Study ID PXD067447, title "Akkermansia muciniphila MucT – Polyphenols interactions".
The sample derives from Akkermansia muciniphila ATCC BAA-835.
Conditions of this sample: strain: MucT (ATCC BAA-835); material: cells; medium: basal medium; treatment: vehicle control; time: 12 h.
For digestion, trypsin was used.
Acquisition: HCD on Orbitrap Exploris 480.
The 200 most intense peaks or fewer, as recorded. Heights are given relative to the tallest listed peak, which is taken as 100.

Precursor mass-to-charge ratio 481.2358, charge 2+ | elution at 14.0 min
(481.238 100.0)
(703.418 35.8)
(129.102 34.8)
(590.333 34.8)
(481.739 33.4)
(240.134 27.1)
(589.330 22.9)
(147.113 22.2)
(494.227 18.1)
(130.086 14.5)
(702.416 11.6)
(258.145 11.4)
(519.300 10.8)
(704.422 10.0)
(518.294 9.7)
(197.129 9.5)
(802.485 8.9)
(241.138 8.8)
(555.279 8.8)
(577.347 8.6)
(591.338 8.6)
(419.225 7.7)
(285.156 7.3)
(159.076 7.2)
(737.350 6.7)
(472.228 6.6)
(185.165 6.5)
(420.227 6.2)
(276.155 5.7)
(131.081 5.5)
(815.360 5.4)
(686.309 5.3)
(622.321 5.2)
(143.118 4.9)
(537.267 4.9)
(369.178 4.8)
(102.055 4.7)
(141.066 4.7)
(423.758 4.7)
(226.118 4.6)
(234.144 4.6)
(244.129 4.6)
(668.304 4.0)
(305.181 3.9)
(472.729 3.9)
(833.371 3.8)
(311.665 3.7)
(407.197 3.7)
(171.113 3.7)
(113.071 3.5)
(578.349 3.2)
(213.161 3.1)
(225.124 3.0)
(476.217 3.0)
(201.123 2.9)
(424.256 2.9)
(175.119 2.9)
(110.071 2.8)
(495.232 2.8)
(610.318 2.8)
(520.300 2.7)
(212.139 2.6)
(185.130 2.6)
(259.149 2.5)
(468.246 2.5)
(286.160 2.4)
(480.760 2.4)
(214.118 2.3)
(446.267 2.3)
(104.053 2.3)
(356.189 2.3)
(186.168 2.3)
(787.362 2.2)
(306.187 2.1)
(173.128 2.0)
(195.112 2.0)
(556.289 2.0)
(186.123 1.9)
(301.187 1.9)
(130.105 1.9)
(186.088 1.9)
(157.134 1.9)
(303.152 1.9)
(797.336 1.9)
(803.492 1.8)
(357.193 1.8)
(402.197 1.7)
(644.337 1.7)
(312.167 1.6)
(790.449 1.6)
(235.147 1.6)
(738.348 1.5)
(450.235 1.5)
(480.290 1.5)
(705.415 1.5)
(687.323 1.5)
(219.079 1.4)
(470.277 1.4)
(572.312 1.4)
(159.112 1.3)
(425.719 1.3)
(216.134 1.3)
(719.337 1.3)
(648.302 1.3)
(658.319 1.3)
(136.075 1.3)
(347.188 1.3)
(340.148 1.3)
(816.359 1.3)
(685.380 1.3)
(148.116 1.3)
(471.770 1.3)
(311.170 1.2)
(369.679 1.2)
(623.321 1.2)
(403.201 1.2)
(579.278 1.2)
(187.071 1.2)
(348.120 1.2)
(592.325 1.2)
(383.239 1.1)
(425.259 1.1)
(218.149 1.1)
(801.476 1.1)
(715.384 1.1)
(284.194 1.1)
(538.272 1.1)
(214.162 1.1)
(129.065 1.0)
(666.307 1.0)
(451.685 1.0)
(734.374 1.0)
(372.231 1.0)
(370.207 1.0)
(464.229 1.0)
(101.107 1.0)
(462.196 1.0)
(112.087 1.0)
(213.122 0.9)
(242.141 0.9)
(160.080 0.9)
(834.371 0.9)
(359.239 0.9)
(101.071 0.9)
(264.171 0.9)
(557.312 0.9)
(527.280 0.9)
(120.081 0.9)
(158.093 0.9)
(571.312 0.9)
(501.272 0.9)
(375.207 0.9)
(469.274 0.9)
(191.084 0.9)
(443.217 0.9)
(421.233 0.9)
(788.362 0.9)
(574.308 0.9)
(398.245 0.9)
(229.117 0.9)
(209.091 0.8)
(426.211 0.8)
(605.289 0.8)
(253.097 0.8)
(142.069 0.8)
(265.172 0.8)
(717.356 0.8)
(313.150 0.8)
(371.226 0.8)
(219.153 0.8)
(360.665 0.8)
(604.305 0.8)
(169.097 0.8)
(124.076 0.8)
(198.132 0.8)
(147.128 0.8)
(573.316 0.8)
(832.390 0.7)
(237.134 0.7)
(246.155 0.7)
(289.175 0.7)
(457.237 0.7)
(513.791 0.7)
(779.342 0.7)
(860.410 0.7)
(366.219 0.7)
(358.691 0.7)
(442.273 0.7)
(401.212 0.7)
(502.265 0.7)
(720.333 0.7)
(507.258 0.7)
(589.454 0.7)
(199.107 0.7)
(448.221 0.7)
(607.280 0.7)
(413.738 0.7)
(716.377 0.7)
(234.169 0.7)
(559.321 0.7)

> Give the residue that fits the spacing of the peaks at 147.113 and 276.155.
Gap: 129.042 | Match: glutamate (E) | Residue mass: 129.043

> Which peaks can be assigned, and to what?
147.113,y1+
276.155,y2+
407.197,y3+
494.227,y4+
622.321,y5+
311.665,y5++
737.350,y6+
369.178,y6++
425.719,y7++
225.124,b2+
340.148,b3+
468.246,b4+
555.279,b5+
815.360,b7+
129.102,y1-H2O+
130.086,y1-NH3+
258.145,y2-H2O+
476.217,y4-H2O+
604.305,y5-H2O+
303.152,y5-NH3++
719.337,y6-H2O+
360.665,y6-NH3++
450.235,b4-H2O+
537.267,b5-H2O+
668.304,b6-H2O+
197.129,a2+
527.280,a5+
787.362,a7+
472.228,parent-H2O++
481.238,parent++
348.120,internal SME
101.071,Q immonium
101.107,K immonium
102.055,E immonium
104.053,M immonium
130.105,y1-H2O+ isotope
148.116,y1+ isotope
198.132,a2+ isotope
259.149,y2-H2O+ isotope
312.167,y5++ isotope
369.679,y6++ isotope
472.729,parent-H2O++ isotope
481.739,parent++ isotope
495.232,y4+ isotope
538.272,b5-H2O+ isotope
623.321,y5+ isotope
738.348,y6+ isotope
788.362,a7+ isotope
816.359,b7+ isotope

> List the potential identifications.
(pyro)-QLDKSMEK
How sure: 0.99
Probably mixed in: GTVLAVNASK (2+, m/z 480.28): b2+ 159.076, y2+ 234.144, y3+ 305.181, b4+ 371.226, y4+ 419.225, y5+ 518.294, y6+ 589.330, y7+ 702.416